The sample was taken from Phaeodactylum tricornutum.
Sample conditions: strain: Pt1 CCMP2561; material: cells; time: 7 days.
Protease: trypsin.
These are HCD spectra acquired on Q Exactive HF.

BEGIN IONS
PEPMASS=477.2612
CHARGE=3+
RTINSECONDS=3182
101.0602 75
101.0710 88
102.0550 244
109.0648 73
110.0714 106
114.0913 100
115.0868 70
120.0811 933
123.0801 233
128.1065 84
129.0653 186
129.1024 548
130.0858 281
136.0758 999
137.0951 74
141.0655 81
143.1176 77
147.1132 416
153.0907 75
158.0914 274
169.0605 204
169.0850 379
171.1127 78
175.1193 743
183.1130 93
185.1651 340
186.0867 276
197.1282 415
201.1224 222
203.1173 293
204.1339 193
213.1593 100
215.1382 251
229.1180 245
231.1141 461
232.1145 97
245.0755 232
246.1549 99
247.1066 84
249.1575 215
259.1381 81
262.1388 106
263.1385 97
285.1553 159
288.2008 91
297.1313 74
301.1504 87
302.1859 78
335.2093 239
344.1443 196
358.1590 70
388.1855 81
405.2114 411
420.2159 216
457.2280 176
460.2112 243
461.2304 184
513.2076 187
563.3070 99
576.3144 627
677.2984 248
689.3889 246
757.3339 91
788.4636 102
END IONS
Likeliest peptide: GQVDEIVLVGGSTR, confident
Modified residues: none | Precursor error: +3.2 ppm | From protein: Protein heat shock protein Hsp70 (HSP70A, B7FQ84) | Protein positions: 330-343 | Species: Phaeodactylum tricornutum | Neutral mass: 1428.762 Da | Order taken from the database: G1-Q2, D4-I6, V9-G10, G11-T13
Fragment ions: {"y(1)": 175.12, "y(4)": 420.22, "y(6)": 576.31, "y(7)": 689.39, "y(8)": 788.46, "b(2)": 186.09, "b(3)": 285.16, "y(2)-NH3": 259.14, "y(5)-NH3": 460.21, "b(2)-NH3": 169.06, "a(2)": 158.09, "internal-VGGS": 301.15, "internal-VDE": 344.14, "internal-DEI": 358.16, "internal-VDEI": 457.23, "imm(Q)": 101.07, "imm(E)": 102.06}